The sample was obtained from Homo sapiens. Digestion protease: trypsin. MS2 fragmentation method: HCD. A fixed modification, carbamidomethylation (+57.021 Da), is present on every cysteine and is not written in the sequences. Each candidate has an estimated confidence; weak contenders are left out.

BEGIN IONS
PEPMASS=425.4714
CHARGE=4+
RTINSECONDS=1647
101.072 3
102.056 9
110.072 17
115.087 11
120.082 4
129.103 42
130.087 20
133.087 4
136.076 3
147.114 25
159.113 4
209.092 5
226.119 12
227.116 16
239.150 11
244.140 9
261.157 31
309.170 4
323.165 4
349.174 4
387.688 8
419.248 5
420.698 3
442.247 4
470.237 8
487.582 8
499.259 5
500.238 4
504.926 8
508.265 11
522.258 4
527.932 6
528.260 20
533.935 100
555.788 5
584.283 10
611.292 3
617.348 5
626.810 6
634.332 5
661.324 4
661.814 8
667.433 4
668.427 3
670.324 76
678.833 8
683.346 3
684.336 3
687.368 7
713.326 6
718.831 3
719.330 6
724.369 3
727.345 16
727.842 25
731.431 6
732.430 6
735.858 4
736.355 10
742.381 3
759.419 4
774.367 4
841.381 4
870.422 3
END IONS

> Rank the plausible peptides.
VSRPENEQLRNDNK, firm

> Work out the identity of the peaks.
y1	147.114
y2	261.157
y6	759.419
y11++	678.833
y12+++	504.926
y13+++	533.935
b6	683.346
y1-H2O	129.103
y1-NH3	130.087
y6-NH3	742.381
y11-NH3++	670.324
a2	159.113
int(SR)	244.140
int(SRPE)	470.237
imm(Q)	101.072
imm(E)	102.056

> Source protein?
Protein LSM14 homolog A (LSM14A, Q8ND56), residues 244 to 257.

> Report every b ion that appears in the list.
b6.